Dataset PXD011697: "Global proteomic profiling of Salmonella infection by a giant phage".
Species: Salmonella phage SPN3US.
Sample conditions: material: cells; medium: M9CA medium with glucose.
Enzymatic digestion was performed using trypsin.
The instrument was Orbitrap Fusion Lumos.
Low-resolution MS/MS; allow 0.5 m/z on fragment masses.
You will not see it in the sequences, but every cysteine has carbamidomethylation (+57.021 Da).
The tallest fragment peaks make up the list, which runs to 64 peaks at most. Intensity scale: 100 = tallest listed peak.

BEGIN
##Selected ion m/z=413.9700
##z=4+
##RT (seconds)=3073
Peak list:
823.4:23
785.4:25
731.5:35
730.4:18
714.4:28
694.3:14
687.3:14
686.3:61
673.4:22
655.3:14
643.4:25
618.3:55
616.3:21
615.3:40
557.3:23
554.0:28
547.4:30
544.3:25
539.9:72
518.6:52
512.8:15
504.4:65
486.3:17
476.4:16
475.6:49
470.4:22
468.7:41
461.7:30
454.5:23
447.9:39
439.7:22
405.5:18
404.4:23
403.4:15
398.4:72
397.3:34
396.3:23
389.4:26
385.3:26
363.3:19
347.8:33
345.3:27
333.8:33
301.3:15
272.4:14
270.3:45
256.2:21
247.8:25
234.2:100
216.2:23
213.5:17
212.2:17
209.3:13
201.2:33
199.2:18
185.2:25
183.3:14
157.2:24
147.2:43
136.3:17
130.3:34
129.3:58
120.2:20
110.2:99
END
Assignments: y1 (147.2), y2 (234.2), y3 (363.3), y5 (547.4), y6 (618.3), y7 (731.5), y9^2 (470.4), b6 (714.4), b7 (785.4), b8^2 (461.7), b9^2 (518.6), b10^2 (554.0), y2-H2O (216.2), a2 (201.2), imm. H (110.2)
Possible identities:
#1 VEVRDDAHLAALESK (99%)
Modifications: none | Mass error: -1.2 ppm | Intensity explained: 31% | Backbone bonds with an ion: 8 of 14 | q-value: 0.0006 | Observed mass: 1651.851 Da | Stretches of unproven order: V1-D6, A11-L12